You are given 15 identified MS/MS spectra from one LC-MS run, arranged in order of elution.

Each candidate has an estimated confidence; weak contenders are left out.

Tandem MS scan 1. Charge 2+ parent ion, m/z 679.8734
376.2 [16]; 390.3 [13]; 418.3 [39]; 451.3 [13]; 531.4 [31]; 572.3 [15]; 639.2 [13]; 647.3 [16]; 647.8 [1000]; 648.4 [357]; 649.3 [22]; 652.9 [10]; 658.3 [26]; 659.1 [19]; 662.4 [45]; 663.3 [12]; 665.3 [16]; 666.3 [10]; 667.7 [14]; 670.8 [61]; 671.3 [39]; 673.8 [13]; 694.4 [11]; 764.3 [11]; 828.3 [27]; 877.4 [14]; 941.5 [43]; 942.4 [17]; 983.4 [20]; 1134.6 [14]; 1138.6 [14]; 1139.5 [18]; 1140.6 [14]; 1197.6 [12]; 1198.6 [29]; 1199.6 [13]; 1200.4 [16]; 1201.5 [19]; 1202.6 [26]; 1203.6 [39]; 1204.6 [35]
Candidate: [+304.2071]-LIYTGNM[+15.9949]AR
Assignment confidence: good
Lower-ranked matches: -
Identified fragments: 418.3 = b1 | 531.4 = b2 | 670.8 = p-H2O++ | 828.3 = y7 | 941.5 = y8 | 942.4 = y8 isotope

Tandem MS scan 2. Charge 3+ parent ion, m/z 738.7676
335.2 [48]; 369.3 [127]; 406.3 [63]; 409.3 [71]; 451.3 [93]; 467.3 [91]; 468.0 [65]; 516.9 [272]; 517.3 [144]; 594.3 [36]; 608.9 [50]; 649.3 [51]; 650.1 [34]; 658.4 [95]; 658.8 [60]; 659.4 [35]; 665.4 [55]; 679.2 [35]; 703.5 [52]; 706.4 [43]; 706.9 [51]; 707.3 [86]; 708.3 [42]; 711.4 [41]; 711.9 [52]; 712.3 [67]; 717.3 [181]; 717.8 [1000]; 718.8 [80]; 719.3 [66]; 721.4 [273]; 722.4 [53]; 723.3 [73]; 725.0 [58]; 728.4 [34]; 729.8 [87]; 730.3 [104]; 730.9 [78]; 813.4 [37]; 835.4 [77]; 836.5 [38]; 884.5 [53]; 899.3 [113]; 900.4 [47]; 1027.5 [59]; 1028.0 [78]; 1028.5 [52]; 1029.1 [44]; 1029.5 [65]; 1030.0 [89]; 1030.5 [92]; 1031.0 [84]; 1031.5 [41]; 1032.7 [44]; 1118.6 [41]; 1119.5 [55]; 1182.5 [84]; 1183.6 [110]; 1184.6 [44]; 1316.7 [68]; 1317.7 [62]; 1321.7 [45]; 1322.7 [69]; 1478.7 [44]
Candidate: [+304.2071]-K[+304.2071]PVVPSVPM[+15.9949]ASPAPGR
Assignment confidence: good
Lower-ranked matches: -
Identified fragments: 369.3 = b1++ | 467.3 = b3++ | 516.9 = b4++ | 608.9 = b6++ | 658.4 = b7++ | 707.3 = b8++ | 730.3 = y15-H2O++ | 899.3 = y9 | 900.4 = y9 isotope | 1032.7 = b4 | 1182.5 = y12

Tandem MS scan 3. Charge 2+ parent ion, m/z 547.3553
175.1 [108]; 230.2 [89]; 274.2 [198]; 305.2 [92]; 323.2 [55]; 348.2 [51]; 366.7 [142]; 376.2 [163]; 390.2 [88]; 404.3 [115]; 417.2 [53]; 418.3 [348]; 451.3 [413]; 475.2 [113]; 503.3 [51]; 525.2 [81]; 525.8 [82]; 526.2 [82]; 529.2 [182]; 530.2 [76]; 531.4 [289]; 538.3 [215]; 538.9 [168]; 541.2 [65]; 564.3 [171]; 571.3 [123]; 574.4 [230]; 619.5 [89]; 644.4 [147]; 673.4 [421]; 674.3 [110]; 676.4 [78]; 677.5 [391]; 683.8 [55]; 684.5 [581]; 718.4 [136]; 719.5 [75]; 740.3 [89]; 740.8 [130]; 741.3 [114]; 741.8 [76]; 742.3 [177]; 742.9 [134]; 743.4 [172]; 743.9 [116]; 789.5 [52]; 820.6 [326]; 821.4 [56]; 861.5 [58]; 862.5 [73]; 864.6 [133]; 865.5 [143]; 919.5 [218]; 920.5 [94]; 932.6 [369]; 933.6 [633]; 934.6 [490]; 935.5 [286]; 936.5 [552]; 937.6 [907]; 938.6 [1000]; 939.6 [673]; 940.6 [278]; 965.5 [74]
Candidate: [+304.2071]-AVVVFVR
Assignment confidence: good
Lower-ranked matches: -
Identified fragments: 175.1 = y1 | 274.2 = y2 | 348.2 = a1 | 376.2 = b1 | 475.2 = b2 | 503.3 = y4-NH3 | 538.3 = p-H2O++ | 574.4 = b3 | 619.5 = y5 | 673.4 = b4 | 674.3 = b4 isotope | 718.4 = y6 | 719.5 = y6 isotope | 820.6 = b5 | 821.4 = b5 isotope | 919.5 = b6 | 920.5 = b6 isotope

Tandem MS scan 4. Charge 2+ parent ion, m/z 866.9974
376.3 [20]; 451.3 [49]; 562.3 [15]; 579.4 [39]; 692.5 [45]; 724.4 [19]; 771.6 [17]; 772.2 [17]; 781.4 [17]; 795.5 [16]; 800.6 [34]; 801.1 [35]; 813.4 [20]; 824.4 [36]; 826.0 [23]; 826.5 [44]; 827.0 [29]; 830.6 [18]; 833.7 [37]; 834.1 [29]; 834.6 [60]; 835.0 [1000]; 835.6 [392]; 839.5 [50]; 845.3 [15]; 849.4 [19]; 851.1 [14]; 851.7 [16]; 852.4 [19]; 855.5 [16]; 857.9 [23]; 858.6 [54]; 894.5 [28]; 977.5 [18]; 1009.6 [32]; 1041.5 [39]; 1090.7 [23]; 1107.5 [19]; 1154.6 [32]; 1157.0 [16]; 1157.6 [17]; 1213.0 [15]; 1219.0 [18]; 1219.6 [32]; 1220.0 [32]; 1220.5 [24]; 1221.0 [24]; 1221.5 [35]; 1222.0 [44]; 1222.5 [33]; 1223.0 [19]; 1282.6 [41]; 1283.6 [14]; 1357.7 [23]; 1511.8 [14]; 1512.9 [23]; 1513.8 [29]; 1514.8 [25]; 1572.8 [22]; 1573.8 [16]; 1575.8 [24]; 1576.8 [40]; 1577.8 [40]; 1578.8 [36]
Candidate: [+304.2071]-ANSM[+15.9949]GLFLQK[+304.2071]
Assignment confidence: good
Lower-ranked matches: -
Identified fragments: 376.3 = b1 | 451.3 = y1 | 579.4 = y2 | 692.5 = y3 | 724.4 = b4 | 839.5 = y4 | 894.5 = b6 | 1009.6 = y6 | 1041.5 = b7 | 1154.6 = b8 | 1282.6 = b9 | 1283.6 = b9 isotope | 1357.7 = y9

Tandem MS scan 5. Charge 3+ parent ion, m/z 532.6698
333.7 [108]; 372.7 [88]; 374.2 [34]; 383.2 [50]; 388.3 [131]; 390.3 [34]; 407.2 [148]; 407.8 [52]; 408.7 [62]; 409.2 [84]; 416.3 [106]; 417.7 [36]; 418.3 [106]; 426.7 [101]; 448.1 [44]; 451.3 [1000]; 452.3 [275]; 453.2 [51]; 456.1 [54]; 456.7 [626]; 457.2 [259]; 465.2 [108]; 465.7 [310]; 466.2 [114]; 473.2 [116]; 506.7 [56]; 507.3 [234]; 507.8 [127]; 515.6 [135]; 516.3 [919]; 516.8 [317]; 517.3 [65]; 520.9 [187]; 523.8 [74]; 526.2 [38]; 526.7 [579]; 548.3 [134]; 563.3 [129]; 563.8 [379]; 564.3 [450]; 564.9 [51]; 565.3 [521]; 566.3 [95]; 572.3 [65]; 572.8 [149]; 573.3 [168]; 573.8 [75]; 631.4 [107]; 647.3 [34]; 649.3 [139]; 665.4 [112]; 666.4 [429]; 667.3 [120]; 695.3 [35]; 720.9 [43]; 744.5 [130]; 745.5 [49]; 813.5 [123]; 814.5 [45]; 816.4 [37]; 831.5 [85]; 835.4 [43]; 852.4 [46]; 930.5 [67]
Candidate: [+304.2071]-VNIISVTNK[+304.2071]
Assignment confidence: firm
Lower-ranked matches: -
Identified fragments: 333.7 = y3++ | 372.7 = b4++ | 383.2 = y4++ | 407.2 = b5-H2O++ | 416.3 = b5++ | 426.7 = y5++ | 451.3 = y1 | 452.3 = y1 isotope | 456.7 = b6-H2O++ | 465.7 = b6++ | 507.3 = b7-H2O++ | 516.3 = b7++ | 526.7 = p-H2O+++ | 548.3 = y2-NH3 | 564.3 = b8-H2O++ | 565.3 = y2 | 566.3 = y2 isotope | 573.3 = b8++ | 631.4 = b3 | 649.3 = y3-NH3 | 666.4 = y3 | 667.3 = y3 isotope | 744.5 = b4 | 745.5 = b4 isotope | 813.5 = b5-H2O | 814.5 = b5-H2O isotope | 831.5 = b5 | 852.4 = y5 | 930.5 = b6

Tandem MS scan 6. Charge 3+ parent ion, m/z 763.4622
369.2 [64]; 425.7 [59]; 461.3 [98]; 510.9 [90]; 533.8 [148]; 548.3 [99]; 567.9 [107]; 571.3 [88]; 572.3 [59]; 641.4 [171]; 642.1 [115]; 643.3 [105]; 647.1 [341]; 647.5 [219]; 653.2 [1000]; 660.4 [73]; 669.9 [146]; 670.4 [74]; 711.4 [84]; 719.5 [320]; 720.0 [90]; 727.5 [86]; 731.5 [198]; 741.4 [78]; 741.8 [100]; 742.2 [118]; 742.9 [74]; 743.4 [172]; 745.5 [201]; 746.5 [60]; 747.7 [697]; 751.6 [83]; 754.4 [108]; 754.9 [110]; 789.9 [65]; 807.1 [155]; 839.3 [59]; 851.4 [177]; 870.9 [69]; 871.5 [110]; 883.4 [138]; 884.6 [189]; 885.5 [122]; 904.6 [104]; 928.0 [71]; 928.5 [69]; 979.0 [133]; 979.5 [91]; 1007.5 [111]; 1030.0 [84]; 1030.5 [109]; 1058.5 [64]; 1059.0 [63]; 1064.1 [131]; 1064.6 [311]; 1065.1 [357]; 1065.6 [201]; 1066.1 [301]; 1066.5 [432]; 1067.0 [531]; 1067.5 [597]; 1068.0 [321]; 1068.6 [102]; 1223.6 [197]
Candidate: [+304.2071]-K[+304.2071]LAVNFGVSK[+304.2071]PSE
Assignment confidence: firm
Lower-ranked matches: -
Identified fragments: 369.2 = b1++ | 425.7 = b2++ | 461.3 = b3++ | 510.9 = b4++ | 567.9 = b5++ | 641.4 = b6++ | 653.2 = b10+++ | 669.9 = b7++ | 719.5 = b8++ | 851.4 = y5 | 904.6 = b3-NH3 | 979.0 = b10++ | 1007.5 = y7

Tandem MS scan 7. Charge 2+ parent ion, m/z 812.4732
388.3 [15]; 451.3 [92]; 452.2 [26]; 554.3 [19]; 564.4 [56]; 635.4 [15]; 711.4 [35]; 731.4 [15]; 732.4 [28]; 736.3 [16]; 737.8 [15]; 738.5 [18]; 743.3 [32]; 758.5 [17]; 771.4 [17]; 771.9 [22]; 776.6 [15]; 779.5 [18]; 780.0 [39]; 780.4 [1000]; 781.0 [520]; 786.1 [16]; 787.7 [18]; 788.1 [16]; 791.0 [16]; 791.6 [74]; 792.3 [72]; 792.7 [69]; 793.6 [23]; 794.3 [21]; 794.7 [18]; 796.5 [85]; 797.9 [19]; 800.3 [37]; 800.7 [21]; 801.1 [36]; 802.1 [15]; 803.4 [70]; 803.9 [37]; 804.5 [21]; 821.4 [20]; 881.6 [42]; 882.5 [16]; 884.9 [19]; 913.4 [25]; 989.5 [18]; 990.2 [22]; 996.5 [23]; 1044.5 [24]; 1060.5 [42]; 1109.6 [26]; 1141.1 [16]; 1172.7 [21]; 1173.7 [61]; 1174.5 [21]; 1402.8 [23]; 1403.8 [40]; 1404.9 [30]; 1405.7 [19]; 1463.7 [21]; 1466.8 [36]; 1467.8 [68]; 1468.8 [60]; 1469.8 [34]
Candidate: [+304.2071]-M[+15.9949]QYGLFLK[+304.2071]
Assignment confidence: good
Lower-ranked matches: -
Identified fragments: 451.3 = y1 | 564.4 = y2 | 711.4 = y3 | 743.3 = b3 | 800.3 = b4 | 881.6 = y5 | 882.5 = y5 isotope | 913.4 = b5 | 1044.5 = y6 | 1060.5 = b6 | 1172.7 = y7 | 1173.7 = b7 | 1174.5 = b7 isotope

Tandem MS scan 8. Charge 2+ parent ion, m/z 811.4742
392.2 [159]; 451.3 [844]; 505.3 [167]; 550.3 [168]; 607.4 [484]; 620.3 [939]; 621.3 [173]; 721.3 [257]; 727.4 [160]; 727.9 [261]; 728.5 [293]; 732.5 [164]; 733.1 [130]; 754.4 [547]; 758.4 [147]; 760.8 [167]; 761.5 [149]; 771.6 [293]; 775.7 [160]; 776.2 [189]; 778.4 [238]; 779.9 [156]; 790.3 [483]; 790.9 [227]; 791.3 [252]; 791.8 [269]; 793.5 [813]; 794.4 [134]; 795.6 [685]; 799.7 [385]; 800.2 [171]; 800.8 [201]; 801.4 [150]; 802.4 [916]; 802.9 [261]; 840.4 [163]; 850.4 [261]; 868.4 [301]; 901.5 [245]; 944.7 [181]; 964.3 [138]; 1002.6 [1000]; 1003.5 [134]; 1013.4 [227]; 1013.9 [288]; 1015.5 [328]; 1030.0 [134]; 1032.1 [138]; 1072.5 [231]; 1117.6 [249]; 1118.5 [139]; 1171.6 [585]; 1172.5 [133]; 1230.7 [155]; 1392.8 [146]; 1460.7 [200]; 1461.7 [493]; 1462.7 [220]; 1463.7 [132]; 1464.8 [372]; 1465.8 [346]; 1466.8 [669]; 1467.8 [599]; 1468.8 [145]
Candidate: [+304.2071]-SIDTFFGVK[+304.2071]
Assignment confidence: firm
Lower-ranked matches: -
Identified fragments: 392.2 = b1 | 451.3 = y1 | 505.3 = b2 | 550.3 = y2 | 607.4 = y3 | 620.3 = b3 | 621.3 = b3 isotope | 721.3 = b4 | 754.4 = y4 | 802.4 = p-H2O++ | 840.4 = a5 | 850.4 = b5-H2O | 868.4 = b5 | 901.5 = y5 | 1002.6 = y6 | 1003.5 = y6 isotope | 1015.5 = b6 | 1072.5 = b7 | 1117.6 = y7 | 1118.5 = y7 isotope | 1171.6 = b8 | 1172.5 = b8 isotope | 1230.7 = y8

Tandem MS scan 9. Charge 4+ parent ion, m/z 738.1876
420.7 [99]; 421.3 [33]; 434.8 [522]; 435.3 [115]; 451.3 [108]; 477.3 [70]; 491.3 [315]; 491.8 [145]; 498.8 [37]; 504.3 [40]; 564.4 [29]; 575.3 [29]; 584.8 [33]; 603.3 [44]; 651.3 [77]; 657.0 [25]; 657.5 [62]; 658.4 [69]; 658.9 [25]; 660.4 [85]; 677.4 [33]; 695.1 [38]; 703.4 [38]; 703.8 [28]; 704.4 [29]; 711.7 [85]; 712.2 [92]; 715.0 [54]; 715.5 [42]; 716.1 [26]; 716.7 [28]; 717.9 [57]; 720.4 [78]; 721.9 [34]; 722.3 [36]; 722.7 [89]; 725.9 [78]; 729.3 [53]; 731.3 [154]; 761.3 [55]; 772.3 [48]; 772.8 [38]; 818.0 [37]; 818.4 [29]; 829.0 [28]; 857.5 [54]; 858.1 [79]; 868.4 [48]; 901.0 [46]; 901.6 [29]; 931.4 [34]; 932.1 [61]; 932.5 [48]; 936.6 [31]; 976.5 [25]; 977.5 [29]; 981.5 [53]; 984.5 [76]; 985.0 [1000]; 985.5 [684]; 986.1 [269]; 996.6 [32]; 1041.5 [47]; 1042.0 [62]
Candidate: [+304.2071]-AGAVGAHLPASGLDIFGDLK[+304.2071]K[+304.2071]
Assignment confidence: firm
Lower-ranked matches: -
Identified fragments: 434.8 = b7++ | 451.3 = y1 | 491.3 = b8++ | 504.3 = b3 | 603.3 = b4 | 660.4 = b5 | 731.3 = b6 | 868.4 = b7 | 981.5 = b8 | 985.0 = y13++ | 996.6 = y3

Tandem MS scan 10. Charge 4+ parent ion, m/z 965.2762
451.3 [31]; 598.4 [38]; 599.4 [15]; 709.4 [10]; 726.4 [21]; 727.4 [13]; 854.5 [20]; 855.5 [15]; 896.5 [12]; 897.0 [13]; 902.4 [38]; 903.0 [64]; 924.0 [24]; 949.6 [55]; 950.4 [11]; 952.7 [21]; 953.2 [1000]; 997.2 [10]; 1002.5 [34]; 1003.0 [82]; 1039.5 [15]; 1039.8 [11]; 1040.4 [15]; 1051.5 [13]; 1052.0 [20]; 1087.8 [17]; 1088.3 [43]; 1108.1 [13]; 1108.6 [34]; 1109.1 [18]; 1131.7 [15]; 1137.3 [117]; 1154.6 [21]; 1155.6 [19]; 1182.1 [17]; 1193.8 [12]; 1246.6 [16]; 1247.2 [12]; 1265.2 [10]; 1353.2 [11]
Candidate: [+304.2071]-ALK[+304.2071]LPSTGEGTQFYLFENVDNAQQFK[+304.2071]
Assignment confidence: good
Lower-ranked matches: -
Identified fragments: 451.3 = y1 | 598.4 = y2 | 599.4 = y2 isotope | 726.4 = y3 | 727.4 = y3 isotope | 854.5 = y4 | 1108.6 = b15++ | 1154.6 = y7 | 1155.6 = y7 isotope

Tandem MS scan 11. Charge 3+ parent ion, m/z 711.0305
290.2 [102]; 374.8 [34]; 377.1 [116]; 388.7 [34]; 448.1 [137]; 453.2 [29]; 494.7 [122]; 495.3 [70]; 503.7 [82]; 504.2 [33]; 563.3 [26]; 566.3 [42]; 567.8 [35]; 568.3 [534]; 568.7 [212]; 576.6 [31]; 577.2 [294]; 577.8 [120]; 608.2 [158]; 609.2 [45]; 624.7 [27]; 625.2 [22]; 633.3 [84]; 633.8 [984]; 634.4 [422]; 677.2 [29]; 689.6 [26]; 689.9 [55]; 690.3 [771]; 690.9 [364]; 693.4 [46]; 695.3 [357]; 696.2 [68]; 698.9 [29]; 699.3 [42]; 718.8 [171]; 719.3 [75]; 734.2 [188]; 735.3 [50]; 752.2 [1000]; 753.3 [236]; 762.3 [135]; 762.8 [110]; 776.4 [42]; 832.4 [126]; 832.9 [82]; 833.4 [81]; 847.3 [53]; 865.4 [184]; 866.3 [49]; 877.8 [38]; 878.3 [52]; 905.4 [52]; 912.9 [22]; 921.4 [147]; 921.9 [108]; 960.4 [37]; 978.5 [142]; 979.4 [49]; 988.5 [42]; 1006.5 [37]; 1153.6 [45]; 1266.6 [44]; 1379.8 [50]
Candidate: [+304.2071]-FNPIETFLLGSC[+57.0215]ASDR
Assignment confidence: firm
Lower-ranked matches: -
Identified fragments: 290.2 = y2 | 377.1 = y3 | 448.1 = y4 | 503.7 = b6++ | 563.3 = y10++ | 566.3 = b2 | 577.2 = b7++ | 608.2 = y5 | 609.2 = y5 isotope | 633.8 = b8++ | 677.2 = y6-H2O | 690.3 = b9++ | 695.3 = y6 | 696.2 = y6 isotope | 718.8 = b10++ | 734.2 = y7-H2O | 752.2 = y7 | 753.3 = y7 isotope | 762.3 = b11++ | 776.4 = b4 | 847.3 = y8-H2O | 865.4 = y8 | 866.3 = y8 isotope | 877.8 = b13++ | 905.4 = b5 | 921.4 = b14++ | 960.4 = y9-H2O | 978.5 = y9 or a6 | 988.5 = b6-H2O | 1006.5 = b6 | 1153.6 = b7 | 1266.6 = b8 | 1379.8 = b9

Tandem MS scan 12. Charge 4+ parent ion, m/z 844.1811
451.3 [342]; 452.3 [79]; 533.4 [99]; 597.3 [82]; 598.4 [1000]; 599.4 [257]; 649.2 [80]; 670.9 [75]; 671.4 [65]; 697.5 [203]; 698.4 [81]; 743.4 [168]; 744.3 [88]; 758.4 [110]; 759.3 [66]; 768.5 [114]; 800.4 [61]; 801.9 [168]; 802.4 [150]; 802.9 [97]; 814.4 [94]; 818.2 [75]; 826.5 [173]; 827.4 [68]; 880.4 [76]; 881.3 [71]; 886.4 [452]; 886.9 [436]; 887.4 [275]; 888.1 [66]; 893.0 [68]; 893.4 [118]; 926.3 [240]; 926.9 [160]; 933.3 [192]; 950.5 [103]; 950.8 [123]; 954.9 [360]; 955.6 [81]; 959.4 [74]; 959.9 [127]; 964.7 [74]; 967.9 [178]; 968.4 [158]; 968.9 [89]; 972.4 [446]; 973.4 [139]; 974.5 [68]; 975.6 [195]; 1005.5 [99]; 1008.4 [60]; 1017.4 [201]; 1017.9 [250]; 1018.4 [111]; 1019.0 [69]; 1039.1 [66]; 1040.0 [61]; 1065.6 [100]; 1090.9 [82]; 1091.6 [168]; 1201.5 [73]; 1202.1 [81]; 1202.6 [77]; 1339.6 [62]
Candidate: [+304.2071]-FDC[+57.0215]SSAPDIC[+57.0215]SNLYVFQPSLAVFK[+304.2071]
Assignment confidence: firm
Lower-ranked matches: -
Identified fragments: 451.3 = y1 | 452.3 = b1 | 533.4 = y7++ | 597.3 = y8++ | 598.4 = y2 | 599.4 = y2 isotope | 670.9 = y9++ | 697.5 = y3 | 698.4 = y3 isotope | 768.5 = y4 | 814.4 = b4 | 886.4 = b13++ | 967.9 = b14++ | 972.4 = b6 | 973.4 = b6 isotope | 1008.4 = b15-H2O++ | 1017.4 = b15++ | 1039.1 = y15++ | 1065.6 = y7 | 1090.9 = b16++ | 1202.1 = y18++

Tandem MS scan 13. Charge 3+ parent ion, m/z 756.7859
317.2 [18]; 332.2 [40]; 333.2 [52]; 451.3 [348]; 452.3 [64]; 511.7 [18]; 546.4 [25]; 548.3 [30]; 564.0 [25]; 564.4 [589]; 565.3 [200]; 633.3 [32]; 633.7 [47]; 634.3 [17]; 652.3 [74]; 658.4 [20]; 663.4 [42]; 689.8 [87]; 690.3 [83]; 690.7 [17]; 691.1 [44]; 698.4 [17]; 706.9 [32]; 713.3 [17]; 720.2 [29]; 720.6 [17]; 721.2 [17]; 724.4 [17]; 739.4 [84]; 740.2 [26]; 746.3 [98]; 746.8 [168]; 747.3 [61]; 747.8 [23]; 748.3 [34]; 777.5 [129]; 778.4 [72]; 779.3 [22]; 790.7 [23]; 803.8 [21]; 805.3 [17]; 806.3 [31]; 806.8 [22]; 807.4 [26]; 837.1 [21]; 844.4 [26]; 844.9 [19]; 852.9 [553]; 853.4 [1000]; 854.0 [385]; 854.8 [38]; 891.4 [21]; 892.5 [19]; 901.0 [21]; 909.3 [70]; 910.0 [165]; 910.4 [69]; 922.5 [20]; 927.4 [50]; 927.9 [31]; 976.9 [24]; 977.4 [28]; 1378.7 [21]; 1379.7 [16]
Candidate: [+304.2071]-IQLFDTQDLINVLK[+304.2071]
Assignment confidence: firm
Lower-ranked matches: -
Identified fragments: 451.3 = y1 | 452.3 = y1 isotope | 564.4 = y2 | 565.3 = y2 isotope | 633.3 = b8++ | 663.4 = y3 | 689.8 = b9++ | 746.8 = b10++ | 777.5 = y4 | 778.4 = y4 isotope | 806.3 = b4 | 853.4 = b12++ | 910.0 = b13++ | 1378.7 = b9 | 1379.7 = b9 isotope

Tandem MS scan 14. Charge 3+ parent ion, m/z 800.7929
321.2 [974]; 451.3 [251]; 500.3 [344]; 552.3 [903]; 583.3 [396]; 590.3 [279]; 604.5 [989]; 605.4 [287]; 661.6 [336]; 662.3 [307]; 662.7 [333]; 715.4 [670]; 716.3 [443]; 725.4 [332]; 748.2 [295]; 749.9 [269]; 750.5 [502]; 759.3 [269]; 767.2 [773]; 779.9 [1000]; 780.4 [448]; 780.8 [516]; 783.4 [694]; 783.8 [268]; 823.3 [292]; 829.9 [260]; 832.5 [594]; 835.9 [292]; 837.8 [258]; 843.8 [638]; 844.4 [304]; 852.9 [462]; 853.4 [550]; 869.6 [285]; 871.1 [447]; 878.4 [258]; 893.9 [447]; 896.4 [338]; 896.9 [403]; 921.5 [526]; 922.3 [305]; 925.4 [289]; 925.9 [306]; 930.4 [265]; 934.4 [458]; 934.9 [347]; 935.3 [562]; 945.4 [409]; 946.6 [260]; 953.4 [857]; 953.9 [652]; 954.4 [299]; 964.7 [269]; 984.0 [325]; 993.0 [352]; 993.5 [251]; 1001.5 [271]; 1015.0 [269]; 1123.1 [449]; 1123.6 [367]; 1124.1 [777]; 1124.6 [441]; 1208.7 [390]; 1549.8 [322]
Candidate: [+304.2071]-LTAIELFDILDHYTK[+304.2071]
Assignment confidence: good
Lower-ranked matches: -
Identified fragments: 451.3 = y1 | 552.3 = y2 | 590.3 = b3 | 604.5 = b8++ or y12+++ | 715.4 = y3 | 832.5 = b5 | 843.8 = b12++ | 925.4 = b13++ | 945.4 = b6 | 946.6 = b6 isotope

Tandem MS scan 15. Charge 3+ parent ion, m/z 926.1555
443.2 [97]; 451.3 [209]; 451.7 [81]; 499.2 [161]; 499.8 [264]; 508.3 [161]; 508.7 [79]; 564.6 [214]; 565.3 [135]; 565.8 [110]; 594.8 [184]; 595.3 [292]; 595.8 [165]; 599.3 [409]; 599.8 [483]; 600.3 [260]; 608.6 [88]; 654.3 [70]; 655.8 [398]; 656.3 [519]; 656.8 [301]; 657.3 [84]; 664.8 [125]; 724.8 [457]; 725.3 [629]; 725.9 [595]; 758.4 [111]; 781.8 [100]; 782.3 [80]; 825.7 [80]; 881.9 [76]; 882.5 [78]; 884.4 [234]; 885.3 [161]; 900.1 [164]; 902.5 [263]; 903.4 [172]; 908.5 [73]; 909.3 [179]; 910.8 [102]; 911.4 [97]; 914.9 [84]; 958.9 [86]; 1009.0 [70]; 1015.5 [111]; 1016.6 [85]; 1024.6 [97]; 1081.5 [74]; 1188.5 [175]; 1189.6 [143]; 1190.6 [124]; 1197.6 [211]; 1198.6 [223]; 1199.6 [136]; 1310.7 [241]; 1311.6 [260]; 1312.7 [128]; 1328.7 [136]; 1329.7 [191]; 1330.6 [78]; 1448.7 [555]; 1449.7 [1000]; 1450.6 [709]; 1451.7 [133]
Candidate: [+304.2071]-YADFTLLSIPYPGC[+57.0215]EFFK[+304.2071]
Assignment confidence: good
Lower-ranked matches: -
Identified fragments: 451.3 = y1 | 594.8 = y7++ | 654.3 = b3 | 655.8 = b9-H2O++ | 664.8 = b9++ | 725.3 = y9++ | 781.8 = y10++ | 881.9 = y12++ | 884.4 = b5-H2O | 885.3 = b5-H2O isotope | 902.5 = b5 | 903.4 = b5 isotope | 1015.5 = b6 | 1188.5 = y7 | 1189.6 = y7 isotope | 1197.6 = b8-H2O | 1310.7 = b9-H2O | 1328.7 = b9 | 1448.7 = y9

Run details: Biological source: Homo sapiens. Experimental condition: strain: Ramos; material: cells; extract: streptavidin enrichment of probe-labelled proteins (protein-directed ABPP); method: TMT multiplex, MS3, Orbitrap; multiplexed conditions: DMSO or competitors FWG-1A, FWG-1B, FWG-2A, FWG-2B (50 µM, 3 h) followed by alkyne probes FWG-3A, FWG-3B, FWG-4A, FWG-4B (10 µM, 1 h); fraction: 10. Protein cleavage by trypsin. Fragmentation type: CID. Fragments were measured at unit resolution, so match them within 0.5 m/z.